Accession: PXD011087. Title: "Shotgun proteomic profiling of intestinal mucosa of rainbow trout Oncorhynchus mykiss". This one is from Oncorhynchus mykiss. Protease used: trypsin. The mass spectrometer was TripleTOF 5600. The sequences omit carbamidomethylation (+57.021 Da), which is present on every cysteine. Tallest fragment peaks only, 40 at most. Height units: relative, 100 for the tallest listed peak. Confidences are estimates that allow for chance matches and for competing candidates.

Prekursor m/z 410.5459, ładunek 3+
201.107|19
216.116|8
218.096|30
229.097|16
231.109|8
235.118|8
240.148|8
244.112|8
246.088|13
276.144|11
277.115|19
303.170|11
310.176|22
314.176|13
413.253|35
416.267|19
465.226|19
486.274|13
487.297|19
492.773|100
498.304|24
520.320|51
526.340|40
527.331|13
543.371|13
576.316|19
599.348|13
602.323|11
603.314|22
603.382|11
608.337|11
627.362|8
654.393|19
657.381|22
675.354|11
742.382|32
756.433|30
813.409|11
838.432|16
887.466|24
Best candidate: NMPMVHPLYK - 99%
Modifications: none
Formula: C56H88N14O13S2
Calculated mass: 1228.6097 Da
Mass error: +5.0 ppm
Intensity explained: 39%
Cleavages seen: 6 of 9
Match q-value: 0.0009
Order taken from the database: N1-M2, P7-L8, Y9-K10
Interpreted peaks:
310.176: y2
520.320: y4
657.381: y5
756.433: y6
887.466: y7
492.773: y8++
246.088: b2
218.096: a2
465.226: internal PMVH